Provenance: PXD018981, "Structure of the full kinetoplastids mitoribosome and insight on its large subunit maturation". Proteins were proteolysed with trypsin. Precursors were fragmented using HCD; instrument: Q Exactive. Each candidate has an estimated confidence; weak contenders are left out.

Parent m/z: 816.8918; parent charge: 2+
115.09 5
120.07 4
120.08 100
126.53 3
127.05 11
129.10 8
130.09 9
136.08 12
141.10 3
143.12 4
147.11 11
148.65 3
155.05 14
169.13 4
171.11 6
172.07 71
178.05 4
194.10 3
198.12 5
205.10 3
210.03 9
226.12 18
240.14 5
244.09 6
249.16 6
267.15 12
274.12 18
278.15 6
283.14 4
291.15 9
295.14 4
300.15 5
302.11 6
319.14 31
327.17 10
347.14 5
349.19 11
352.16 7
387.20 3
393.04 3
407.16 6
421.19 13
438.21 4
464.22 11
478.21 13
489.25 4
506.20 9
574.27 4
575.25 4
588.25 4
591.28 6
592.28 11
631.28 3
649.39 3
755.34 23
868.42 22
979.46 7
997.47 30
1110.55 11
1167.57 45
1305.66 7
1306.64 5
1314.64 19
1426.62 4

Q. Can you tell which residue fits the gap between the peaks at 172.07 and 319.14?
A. The residue mass of phenylalanine (F) is 147.07, which matches the gap of 147.07.

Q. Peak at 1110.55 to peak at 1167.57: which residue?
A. Here the gap is 57.02, a match for glycine (G) with its residue mass of 57.02.

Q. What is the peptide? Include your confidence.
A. GNFFGLELYQDAMK
Estimated confidence: 99%

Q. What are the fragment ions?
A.
120.08,immonium F
129.10,y1-H2O+
130.09,y1-NH3+
136.08,immonium Y
143.12,int. GL-CO
147.11,y1+
155.05,b2-NH3+
171.11,int. GL
172.07,b2+
205.10,int. FG
244.09,int. QD
267.15,int. FF-CO
278.15,y2+
291.15,a3+
295.14,int. FF
300.15,int. GLE
302.11,b3-NH3+
319.14,b3+
349.19,y3+
352.16,int. FFG
407.16,int. YQD
464.22,y4+
506.20,b5-NH3+
574.27,y5-H2O+
575.25,y5-NH3+
755.34,y6+
868.42,y7+
979.46,y8-H2O+
997.47,y8+
1110.55,y9+
1167.57,y10+
1314.64,y11+

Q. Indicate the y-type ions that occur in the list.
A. y1, y2, y3, y4, y6, y7, y8, y9, y10 and y11.

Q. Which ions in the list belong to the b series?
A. b2 and b3.